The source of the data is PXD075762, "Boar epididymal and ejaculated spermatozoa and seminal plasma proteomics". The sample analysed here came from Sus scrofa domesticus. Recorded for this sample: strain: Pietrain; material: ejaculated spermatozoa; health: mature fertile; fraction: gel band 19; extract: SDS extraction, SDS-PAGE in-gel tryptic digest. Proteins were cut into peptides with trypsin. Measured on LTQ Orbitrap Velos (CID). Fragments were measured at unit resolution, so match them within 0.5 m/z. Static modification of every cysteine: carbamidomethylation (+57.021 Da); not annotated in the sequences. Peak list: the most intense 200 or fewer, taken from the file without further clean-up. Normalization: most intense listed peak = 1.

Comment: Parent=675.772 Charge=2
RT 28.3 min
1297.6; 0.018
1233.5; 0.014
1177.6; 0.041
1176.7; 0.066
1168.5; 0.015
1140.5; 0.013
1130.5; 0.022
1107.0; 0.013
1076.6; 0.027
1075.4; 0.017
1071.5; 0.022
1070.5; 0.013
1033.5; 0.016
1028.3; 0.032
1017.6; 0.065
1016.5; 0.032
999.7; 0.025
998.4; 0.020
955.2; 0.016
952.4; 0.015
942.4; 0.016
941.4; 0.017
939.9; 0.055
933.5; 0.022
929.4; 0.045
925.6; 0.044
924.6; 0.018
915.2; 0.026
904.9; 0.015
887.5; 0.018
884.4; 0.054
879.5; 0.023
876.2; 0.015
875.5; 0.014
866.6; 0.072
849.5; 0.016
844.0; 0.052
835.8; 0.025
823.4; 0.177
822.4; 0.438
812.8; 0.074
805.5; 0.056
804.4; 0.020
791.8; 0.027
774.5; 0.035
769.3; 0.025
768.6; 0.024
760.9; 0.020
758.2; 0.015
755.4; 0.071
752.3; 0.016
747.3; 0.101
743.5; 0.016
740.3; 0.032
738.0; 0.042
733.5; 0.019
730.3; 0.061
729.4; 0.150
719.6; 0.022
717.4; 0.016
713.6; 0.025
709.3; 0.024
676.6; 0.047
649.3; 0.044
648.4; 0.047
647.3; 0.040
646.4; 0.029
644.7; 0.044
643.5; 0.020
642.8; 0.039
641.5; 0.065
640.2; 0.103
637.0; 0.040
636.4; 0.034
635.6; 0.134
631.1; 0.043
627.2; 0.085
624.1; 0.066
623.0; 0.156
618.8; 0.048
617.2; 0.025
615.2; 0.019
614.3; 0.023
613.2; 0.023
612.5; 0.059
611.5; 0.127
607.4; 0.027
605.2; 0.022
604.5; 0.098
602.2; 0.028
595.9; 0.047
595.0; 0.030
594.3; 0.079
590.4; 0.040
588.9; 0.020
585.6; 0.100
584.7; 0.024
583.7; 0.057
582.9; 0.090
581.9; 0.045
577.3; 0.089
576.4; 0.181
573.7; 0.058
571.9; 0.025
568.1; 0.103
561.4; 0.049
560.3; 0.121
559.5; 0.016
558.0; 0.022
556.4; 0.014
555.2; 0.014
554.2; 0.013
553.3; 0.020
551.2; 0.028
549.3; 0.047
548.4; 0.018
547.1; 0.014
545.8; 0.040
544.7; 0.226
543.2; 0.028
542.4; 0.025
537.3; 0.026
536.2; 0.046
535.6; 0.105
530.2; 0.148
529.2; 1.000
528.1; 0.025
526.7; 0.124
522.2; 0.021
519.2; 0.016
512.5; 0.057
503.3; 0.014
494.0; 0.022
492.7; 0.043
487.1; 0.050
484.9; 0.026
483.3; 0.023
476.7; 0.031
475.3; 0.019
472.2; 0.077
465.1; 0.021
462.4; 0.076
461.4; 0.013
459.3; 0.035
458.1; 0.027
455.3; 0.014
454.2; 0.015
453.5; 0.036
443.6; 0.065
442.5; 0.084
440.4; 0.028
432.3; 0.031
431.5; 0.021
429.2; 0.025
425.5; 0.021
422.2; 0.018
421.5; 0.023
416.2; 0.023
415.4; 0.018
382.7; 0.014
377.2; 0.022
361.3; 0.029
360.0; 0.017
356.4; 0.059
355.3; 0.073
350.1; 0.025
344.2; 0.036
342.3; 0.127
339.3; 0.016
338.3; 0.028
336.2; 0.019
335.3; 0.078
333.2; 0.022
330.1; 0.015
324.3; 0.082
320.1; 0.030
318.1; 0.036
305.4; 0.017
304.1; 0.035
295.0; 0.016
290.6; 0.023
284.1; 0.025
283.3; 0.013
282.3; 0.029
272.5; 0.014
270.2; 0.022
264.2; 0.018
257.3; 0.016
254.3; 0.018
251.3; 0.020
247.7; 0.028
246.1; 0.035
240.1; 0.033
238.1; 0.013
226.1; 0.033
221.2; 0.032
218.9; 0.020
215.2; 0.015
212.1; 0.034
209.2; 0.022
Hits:
#1 FDFGHW(diox)GHCR (prob. 90%)
Elemental formula: C60H75N19O16S
Calculated mass: 1349.5360 Da
Matched intensity: 28%
Bonds covered: 6 of 9
Neutral mass: 1349.529 Da
Annotation:
mz,ion
335.3,y2
472.2,y3
529.2,y4
530.2,y4 M+1
544.7,y8++
576.4,a5
604.5,b5
747.3,y5
804.4,b6-H2O
822.4,b6
823.4,b6 M+1
879.5,b7
884.4,y6
1016.5,b8